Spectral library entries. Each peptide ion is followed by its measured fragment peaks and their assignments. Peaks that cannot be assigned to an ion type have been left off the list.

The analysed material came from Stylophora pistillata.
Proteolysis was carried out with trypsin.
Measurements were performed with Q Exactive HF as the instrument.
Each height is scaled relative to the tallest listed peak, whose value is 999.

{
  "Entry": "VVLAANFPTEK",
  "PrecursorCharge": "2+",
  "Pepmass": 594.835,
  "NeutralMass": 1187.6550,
  "mz": [120.081,129.102,130.086,147.112,157.133,171.149,185.128,199.144,258.145,276.155,312.227,359.192,456.244,474.255,621.322,735.363,806.406,877.440,990.529],
  "h": [254,225,57,100,172,999,163,776,57,71,64,70,73,687,242,82,325,360,408],
  "annotation": ["F immonium","y1-H2O","y1-NH3","y1","internal LA-CO","a2","internal LA","b2","y2-H2O","y2","b3","y3-H2O","y4-H2O","y4","y5","y6","y7","y8","y9"]
}
Match probability: 0.99

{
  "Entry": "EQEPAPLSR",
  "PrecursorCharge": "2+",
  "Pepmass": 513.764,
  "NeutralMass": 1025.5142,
  "mz": [102.055,141.102,169.097,175.119,183.148,209.091,211.143,227.102,230.113,236.647,240.097,241.081,258.108,262.150,272.165,298.175,320.691,369.139,375.234,387.150,440.237,454.274,455.260,466.192,472.286,543.323,622.365,623.349,640.375,751.407,769.418,880.450],
  "h": [83,54,71,61,17,13,11,30,15,112,466,133,123,57,14,13,100,71,29,17,13,13,51,26,466,102,20,30,999,61,233,14],
  "annotation": ["a1","internal PA-CO","internal PA","y1","internal PL-CO","internal EP-H2O","internal PL","internal EP","a2","y4++","b2-H2O","b2-NH3","b2","y2","y5++","internal PLS","y6++","b3-H2O","y3","b3","y8-H2O++","y4-H2O","y4-NH3","b4-H2O","y4","y5","y6-H2O","y6-NH3","y6","y7-H2O","y7","y8-NH3"]
}
Match probability: 0.99

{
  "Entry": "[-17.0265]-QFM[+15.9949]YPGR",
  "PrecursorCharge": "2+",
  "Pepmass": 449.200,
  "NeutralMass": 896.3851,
  "mz": [120.081,136.075,175.118,231.112,232.140,259.107,312.165,329.192,342.143,406.142,417.200,492.255,575.291],
  "h": [170,40,329,176,129,37,49,999,205,547,263,431,44],
  "annotation": ["F immonium","Y immonium","y1","a2","y2","b2","y3-NH3","y3","b3-CH4SO","b3","p-CH4SO++","y4","y5-CH4SO"]
}
Match probability: 0.99

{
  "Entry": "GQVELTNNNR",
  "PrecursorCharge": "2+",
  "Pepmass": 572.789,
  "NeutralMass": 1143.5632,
  "mz": [102.055,158.092,169.061,175.119,186.087,201.123,215.139,229.118,268.130,285.155,289.161,386.204,397.170,403.205,414.198,500.222,517.247,535.267,601.268,618.294,714.352,731.379,842.412,860.421,959.490],
  "h": [23,84,394,297,999,87,20,110,28,139,37,21,27,29,26,35,164,36,27,571,28,563,93,742,568],
  "annotation": ["E immonium","a2","b2-NH3","y1","b2","internal VE-CO","internal LT","internal VE","b3-NH3","b3","y2","a4","b4-NH3","y3","b4","y4-NH3","y4","y9-H2O++","y5-NH3","y5","y6-NH3","y6","y7-H2O","y7","y8"]
}
Match probability: 0.99

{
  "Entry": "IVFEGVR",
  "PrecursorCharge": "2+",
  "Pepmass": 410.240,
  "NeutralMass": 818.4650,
  "mz": [120.081,129.102,157.097,158.092,175.119,185.165,213.160,219.149,247.144,249.123,277.117,314.181,331.208,334.140,442.240,443.224,460.251,590.292,607.319,706.387],
  "h": [88,20,11,28,135,558,122,22,18,29,44,50,218,38,21,12,121,37,999,213],
  "annotation": ["F immonium","internal GV-CO","internal GV","y1-NH3","y1","a2","b2","internal VF-CO","internal VF","internal FE-CO","internal FE","y3-NH3","y3","internal FEG","y4-H2O","y4-NH3","y4","y5-NH3","y5","y6"]
}
Match probability: 0.98